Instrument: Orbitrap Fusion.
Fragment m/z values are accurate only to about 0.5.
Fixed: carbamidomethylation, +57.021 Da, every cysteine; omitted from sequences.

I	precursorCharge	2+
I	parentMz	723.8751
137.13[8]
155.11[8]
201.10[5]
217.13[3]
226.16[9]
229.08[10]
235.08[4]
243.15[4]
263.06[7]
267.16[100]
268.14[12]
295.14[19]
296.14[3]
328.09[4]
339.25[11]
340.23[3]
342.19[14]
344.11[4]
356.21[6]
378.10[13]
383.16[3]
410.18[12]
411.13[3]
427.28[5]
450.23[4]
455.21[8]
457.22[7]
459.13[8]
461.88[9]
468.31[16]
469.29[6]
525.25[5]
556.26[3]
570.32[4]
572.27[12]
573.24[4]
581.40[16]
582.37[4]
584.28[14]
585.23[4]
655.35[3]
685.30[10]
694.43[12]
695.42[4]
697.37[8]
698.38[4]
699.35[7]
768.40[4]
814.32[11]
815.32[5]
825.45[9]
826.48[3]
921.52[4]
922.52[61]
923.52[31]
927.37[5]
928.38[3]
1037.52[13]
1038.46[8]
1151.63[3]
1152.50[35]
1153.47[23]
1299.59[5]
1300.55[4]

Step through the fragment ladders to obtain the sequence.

The neutral mass is 1445.736 Da for the 2+ precursor at m/z 723.8751.

y ladder from the C-terminus, baseline water + proton = 19.018:
y 155.11: +136.09 = residues not identified by this step
y 226.16: +71.05 = A
y 339.25: +113.09 = L/I
y 468.31: +129.06 = E
y 581.40: +113.09 = L/I
y 694.43: +113.03 = L/I
y 825.45: +131.02 = M
y 922.52: +97.07 = P
y 1037.52: +115.00 = D
y 1152.50: +114.98 = D
y 1299.59: +147.09 = F
Last y -> MH+ (whole peptide): 147.15 = F

Reading from the N-terminal end, the b series starts at a proton (1.007):
b2 295.14: +294.13 = a gap that fits F + F, or F + M(+15.99), or M + Y, or M(+15.99) + M(+15.99) (order open)
b3 410.18: +115.04 = D
b4 525.25: +115.07 = D

Together the steps give FFDDPMLLELA(136.09 Da), with each open stretch written as its mass. Leu and Ile weigh the same, so both are written L.

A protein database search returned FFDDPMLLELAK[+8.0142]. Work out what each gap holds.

136.09 Da is K[+8.0142], whose residues add up to 136.109.
Calculated mass 1445.736 Da; observed 1445.736 Da.

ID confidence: 0.99
Explained peaks: 137.13 [y1-H2O], 155.11 [y1], 226.16 [y2], 267.16 [a2], 295.14 [b2], 339.25 [y3], 410.18 [b3], 411.13 [b3 isotope], 450.23 [y4-H2O], 461.88 [y8++], 468.31 [y4], 469.29 [y4 isotope], 525.25 [b4], 581.40 [y5], 582.37 [y5 isotope], 694.43 [y6], 695.42 [y6 isotope], 825.45 [y7], 826.48 [y7 isotope], 922.52 [y8], 923.52 [y8 isotope], 1037.52 [y9], 1038.46 [y9 isotope], 1152.50 [y10], 1153.47 [y10 isotope], 1299.59 [y11], 1300.55 [y11 isotope]